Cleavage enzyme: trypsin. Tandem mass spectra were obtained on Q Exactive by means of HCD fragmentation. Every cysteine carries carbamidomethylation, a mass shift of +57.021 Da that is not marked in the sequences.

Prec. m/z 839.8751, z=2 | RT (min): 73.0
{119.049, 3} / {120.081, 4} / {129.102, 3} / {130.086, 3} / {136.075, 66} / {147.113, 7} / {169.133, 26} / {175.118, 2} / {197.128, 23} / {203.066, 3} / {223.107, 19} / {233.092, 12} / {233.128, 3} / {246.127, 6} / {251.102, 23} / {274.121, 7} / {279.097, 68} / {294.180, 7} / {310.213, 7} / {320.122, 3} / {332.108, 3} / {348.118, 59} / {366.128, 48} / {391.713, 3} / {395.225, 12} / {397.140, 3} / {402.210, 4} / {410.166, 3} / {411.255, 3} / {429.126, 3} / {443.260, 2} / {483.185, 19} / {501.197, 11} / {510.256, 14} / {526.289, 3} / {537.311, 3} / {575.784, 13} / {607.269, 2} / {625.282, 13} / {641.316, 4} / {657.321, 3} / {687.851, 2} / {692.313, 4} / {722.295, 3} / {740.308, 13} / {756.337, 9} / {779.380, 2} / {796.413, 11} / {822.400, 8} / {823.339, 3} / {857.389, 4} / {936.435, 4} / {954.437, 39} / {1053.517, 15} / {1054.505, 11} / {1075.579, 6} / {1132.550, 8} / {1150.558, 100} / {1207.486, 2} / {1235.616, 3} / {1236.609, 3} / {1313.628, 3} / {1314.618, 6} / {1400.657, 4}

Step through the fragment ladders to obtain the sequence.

At charge 2+, a precursor m/z of 839.8751 gives a neutral mass of 1677.736 Da.

Take water plus a proton (19.018) as the start and read the y series from the C-terminus:
y1 147.113: +128.095 = K
y2 294.180: +147.067 = F
y3 395.225: +101.045 = T
y4 510.256: +115.031 = D
y5 625.282: +115.026 = D
y6 740.308: +115.026 = D
y8 954.437: +214.129 = a gap that may be L/I + T (this step gives no order)
y9 1053.517: +99.080 = V
y10 1150.558: +97.041 = P
y11 1313.628: +163.070 = Y
y12 1400.657: +87.029 = S
What is left from the last y ion to MH+: 278.09 = a gap that may be D + Y, or M + M(+15.99) (this step gives no order)

Start at 1.007 (a proton) and follow the b series from the N-terminus:
b2 279.097: +278.090 = a gap that may be D + Y, or F + M, or M + M(+15.99) (this step gives no order)
b3 366.128: +87.031 = S

The steps fix <278.090>SYPV<214.129>DDDTFK, where a mass stands for residues that they leave open.

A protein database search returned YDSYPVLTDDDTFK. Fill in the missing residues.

YD weighs 278.090, for the gap of 278.090.
LT weighs 214.132, for the gap of 214.129.
Whole peptide: calculated 1677.741 Da, measured 1677.736.

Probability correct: 99%
Marked peaks:
120.081  immonium F
129.102  y1-H2O
130.086  y1-NH3
136.075  immonium Y
147.113  y1
169.133  internal-PV-CO
197.128  internal-PV
203.066  internal-DS
251.102  a2
279.097  b2
294.180  y2
310.213  internal-PVL
332.108  internal-TDD
348.118  b3-H2O
366.128  b3
395.225  y3
510.256  y4
526.289  internal-PVLTD
575.784  y10^2
607.269  y5-H2O
625.282  y5
641.316  internal-PVLTDD
657.321  y11^2
692.313  y12-NH3^2
722.295  y6-H2O
740.308  y6
823.339  y7-H2O
936.435  y8-H2O
954.437  y8
1053.517  y9
1132.550  y10-H2O
1150.558  y10
1313.628  y11
1400.657  y12